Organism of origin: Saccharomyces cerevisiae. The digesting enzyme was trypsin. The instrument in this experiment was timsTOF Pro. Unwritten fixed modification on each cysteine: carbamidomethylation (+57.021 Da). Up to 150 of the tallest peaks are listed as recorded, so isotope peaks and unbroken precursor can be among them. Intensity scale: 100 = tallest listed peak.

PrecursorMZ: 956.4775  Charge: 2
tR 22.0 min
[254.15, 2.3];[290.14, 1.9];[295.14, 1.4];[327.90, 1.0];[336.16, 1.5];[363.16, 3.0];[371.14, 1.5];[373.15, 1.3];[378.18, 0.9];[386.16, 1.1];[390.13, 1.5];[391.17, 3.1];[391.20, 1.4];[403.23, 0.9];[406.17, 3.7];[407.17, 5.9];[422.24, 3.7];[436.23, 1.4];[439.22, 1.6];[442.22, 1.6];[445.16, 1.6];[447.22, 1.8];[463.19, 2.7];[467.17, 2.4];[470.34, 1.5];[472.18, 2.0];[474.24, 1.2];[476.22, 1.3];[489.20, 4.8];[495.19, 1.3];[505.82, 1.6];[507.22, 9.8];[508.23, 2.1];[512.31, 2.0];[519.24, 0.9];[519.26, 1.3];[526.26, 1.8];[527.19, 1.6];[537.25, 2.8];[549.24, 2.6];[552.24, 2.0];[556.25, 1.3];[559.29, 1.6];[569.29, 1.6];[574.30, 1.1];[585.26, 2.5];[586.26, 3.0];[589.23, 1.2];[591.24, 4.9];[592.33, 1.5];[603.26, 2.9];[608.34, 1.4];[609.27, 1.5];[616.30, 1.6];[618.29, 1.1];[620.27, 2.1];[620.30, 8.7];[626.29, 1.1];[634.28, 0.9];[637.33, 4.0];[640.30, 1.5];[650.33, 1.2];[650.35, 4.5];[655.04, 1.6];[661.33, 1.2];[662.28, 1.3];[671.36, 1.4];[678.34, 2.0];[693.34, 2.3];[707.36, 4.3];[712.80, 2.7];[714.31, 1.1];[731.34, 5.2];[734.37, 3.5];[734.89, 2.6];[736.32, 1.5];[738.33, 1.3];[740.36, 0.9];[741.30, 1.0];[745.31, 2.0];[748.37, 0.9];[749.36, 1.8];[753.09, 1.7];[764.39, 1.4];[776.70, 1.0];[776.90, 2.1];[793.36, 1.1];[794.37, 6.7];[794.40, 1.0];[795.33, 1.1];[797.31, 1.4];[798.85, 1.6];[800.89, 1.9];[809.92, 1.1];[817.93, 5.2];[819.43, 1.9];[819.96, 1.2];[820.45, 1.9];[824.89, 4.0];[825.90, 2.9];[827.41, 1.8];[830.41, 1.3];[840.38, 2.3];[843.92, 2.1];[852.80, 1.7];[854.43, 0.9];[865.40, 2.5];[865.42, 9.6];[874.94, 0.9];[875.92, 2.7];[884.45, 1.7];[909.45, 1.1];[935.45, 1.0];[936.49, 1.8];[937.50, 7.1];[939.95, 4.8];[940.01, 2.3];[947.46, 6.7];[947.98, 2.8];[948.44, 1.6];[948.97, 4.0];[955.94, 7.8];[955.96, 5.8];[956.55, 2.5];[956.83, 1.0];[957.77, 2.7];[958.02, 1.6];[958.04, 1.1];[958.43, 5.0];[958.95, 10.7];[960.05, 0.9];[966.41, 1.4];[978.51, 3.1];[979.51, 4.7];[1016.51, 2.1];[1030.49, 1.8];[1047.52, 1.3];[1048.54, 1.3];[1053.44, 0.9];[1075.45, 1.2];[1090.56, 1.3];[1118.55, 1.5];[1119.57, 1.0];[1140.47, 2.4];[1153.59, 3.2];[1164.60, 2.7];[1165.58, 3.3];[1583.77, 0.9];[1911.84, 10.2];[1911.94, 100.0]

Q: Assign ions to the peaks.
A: 537.25 is y5, 650.33 is y6 +L, 707.36 is y7 +G, 794.40 is y8 +S, 865.42 is y9 +A, 978.51 is y10 +L, 1164.60 is y11 +W, 817.93 is y15++, 874.94 is y16++ +N, 406.17 is b3 +YNQ, 507.22 is b4 +T, 620.30 is b5 +L, 748.37 is b6 +Q, 1047.52 is b8 +WL, 1118.55 is b9 +A, 519.24 is y5-H2O, 489.20 is b4-H2O, 603.26 is b5-NH3, 731.34 is b6-NH3, 1030.49 is b8-NH3, 378.18 is a3, 1090.56 is a9, 947.46 is precursor-H2O++, 1911.94 is precursor

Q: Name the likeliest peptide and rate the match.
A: YNQTLQWLASGLSDSTK (99%)

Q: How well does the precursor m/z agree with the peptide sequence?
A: The expected m/z is 956.4760, making the error +1.6 ppm.